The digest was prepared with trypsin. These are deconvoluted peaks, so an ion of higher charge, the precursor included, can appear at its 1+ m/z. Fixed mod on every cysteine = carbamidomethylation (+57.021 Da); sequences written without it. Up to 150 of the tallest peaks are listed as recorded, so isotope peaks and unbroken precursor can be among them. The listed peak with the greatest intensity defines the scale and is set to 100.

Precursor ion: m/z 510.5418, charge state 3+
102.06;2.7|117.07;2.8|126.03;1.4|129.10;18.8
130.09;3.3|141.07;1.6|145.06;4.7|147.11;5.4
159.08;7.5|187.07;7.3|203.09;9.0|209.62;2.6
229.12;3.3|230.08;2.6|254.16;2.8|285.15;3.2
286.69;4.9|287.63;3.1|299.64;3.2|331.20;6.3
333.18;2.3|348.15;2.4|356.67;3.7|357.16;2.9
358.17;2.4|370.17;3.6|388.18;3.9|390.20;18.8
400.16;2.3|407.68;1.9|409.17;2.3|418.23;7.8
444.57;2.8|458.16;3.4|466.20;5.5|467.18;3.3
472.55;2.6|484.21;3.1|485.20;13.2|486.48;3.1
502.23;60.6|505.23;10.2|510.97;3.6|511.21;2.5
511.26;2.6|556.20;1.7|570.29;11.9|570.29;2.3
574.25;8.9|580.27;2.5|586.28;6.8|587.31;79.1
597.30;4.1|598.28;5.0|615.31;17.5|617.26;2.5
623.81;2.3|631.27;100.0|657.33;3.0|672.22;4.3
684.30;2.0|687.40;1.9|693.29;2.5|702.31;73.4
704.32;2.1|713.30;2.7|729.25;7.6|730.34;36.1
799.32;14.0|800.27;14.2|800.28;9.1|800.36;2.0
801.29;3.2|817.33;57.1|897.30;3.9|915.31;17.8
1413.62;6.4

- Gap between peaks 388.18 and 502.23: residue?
  The distance between the peaks is 114.05, which fits the residue mass of asparagine (N), 114.04.

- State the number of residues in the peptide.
  15 residues in total.

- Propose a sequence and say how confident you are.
  1. GSKDNIDAGS(+79.97)DGGEK - 99%

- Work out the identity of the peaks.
  * 102.06 = imm E
* 117.07 = a(2)+
* 129.10 = y(1)-H2O+
* 130.09 = y(1)-NH3+
* 145.06 = b(2)+
* 147.11 = y(1)+
* 159.08 = internal-DA-CO
* 187.07 = internal-DA
* 229.12 = internal-ID
* 230.08 = internal-DN
* 287.63 = y(6)-H3PO4++
* 299.64 = b(6)-NH3++
* 333.18 = y(3)+
* 356.67 = b(7)-H2O++
* 357.16 = b(7)-NH3++
* 358.17 = internal-KDN
* 370.17 = b(4)-H2O+
* 388.18 = b(4)+
* 390.20 = y(4)+
* 409.17 = y(9)-H3PO4++
* 458.16 = y(9)++
* 484.21 = b(5)-H2O+
* 485.20 = b(5)-NH3+
* 502.23 = b(5)+
* 505.23 = y(5)+
* 574.25 = y(6)-H3PO4+
* 587.31 = a(6)+
* 597.30 = b(6)-H2O+
* 598.28 = b(6)-NH3+
* 615.31 = b(6)+
* 631.27 = y(7)-H3PO4+
* 672.22 = y(6)+
* 693.29 = y(13)++
* 702.31 = y(8)-H3PO4+
* 713.30 = b(7)-NH3+
* 729.25 = y(7)+
* 730.34 = b(7)+
* 800.28 = y(8)+
* 801.29 = y(8)+ iso1
* 817.33 = y(9)-H3PO4+
* 897.30 = y(9)-H2O+
* 915.31 = y(9)+

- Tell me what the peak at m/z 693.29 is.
  Peak m/z 693.29 -> y(13)++: the last 13 residues (KDNIDAGSDGGEK), charge 2+.